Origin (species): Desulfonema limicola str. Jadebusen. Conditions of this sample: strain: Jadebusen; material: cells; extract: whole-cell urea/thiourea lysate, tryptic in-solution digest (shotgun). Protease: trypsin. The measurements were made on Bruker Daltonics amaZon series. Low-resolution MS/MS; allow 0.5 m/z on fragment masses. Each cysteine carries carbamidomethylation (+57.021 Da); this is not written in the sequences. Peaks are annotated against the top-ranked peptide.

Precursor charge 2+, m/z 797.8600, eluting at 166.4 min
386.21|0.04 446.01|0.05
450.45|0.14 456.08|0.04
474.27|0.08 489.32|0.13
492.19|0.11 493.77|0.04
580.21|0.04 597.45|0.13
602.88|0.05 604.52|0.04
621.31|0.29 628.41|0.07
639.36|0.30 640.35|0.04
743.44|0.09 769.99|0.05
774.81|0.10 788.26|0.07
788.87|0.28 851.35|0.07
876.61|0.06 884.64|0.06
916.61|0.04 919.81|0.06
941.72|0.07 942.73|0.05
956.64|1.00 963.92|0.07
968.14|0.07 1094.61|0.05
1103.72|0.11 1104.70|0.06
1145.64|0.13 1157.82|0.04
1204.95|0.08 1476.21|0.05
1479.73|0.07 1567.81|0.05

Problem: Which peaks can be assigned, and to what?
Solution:
mz,ion
450.45,y3
597.45,y4
956.64,y7
1103.72,y8
602.88,y9++
492.19,b5
639.36,b6
851.35,b8
1145.64,b10
474.27,b5-H2O
621.31,b6-H2O
788.87,precursor-H2O++
640.35,b6 M+1
1104.70,y8 M+1

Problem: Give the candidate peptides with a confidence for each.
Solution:
1) SGDMTFPDFFFQR	very strong